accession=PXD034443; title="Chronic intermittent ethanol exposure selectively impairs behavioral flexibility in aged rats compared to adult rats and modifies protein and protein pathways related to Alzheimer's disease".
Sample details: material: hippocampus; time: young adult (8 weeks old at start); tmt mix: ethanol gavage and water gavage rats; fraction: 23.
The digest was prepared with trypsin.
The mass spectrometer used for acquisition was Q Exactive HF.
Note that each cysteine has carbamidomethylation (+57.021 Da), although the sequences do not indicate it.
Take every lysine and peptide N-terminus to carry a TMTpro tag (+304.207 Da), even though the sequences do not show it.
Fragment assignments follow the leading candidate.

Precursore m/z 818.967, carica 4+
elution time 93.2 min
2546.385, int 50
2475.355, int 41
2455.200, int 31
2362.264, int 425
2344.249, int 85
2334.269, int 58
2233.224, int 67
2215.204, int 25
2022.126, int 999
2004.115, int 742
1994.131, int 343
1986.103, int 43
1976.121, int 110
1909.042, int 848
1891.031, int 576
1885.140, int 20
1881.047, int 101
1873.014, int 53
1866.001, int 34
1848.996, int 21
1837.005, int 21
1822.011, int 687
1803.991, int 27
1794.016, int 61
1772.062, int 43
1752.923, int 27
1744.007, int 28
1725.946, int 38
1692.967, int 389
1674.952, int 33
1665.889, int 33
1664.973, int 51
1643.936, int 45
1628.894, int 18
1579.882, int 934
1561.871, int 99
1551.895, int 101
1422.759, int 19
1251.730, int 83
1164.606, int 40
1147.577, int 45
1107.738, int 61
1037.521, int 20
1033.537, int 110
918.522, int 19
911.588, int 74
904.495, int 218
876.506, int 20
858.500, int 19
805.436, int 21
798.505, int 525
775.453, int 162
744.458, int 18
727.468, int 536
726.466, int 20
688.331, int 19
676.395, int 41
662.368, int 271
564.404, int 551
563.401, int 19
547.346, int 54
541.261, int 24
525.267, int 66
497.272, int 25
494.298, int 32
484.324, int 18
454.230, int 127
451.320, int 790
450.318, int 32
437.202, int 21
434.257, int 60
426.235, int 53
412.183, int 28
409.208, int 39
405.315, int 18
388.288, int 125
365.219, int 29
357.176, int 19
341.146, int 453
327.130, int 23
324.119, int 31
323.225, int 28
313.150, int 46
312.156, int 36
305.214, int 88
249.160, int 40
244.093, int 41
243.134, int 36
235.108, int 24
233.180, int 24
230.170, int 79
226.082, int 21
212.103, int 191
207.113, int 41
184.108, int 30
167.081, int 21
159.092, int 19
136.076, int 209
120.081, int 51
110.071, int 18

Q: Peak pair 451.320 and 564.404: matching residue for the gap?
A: The gap amounts to 113.084; the matching residue is leucine or isoleucine (L/I) at residue mass 113.084.

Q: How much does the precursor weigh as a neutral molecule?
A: In daltons, 3271.839, from (m/z − 1.00728) × 4.

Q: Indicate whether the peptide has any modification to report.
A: No, none.

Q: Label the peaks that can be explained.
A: y(1) at 451.320 | y(2) at 564.404 | y(3) at 727.468 | y(4) at 798.505 | y(5) at 911.588 | y(8) at 1251.730 | b(1) at 434.257 | b(2) at 547.346 | b(3) at 662.368 | b(4) at 775.453 | b(5) at 904.495 | b(6) at 1033.537 | b(7) at 1147.577 | b(8) at 1579.882 | b(9) at 1692.967 | b(10) at 1822.011 | b(11) at 1909.042 | b(12) at 2022.126 | b(14) at 2233.224 | b(15) at 2362.264 | b(16) at 2475.355 | b(17) at 2546.385 | b(8)-H2O at 1561.871 | b(9)-H2O at 1674.952 | b(10)-H2O at 1803.991 | b(11)-H2O at 1891.031 | b(12)-H2O at 2004.115 | b(14)-H2O at 2215.204 | b(15)-H2O at 2344.249 | a(5) at 876.506 | a(8) at 1551.895 | a(9) at 1664.973 | a(10) at 1794.016 | a(11) at 1881.047 | a(12) at 1994.131 | a(15) at 2334.269 | internal PN-CO at 184.108 | internal AY-CO at 207.113 | internal PN at 212.103 | internal EN-H2O at 226.082 | internal AY at 235.108 | internal LE at 243.134 | internal EN at 244.093 | internal PNE at 341.146 | internal NEI at 357.176 | internal LPNE at 454.230 | internal PNEIA at 525.267 | internal ENK at 676.395 | internal PNEIAY at 688.331 | internal EENK at 805.436 | Imm-Y at 136.076 | cleaved tag at 305.214

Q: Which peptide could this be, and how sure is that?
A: ELDLEENKLESLPNEIAYLK - 99%

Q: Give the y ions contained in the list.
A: y1, y2, y3, y4, y5 and y8.

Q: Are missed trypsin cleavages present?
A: Missed cleavage count: 1; located after K8.

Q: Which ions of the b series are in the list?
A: b1, b2, b3, b4, b5, b6, b7, b8, b9, b10, b11, b12, b14, b15, b16 and b17.

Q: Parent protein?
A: Leucine-rich repeat protein SHOC-2 (Shoc2, Q6AYI5), residues 452 to 471.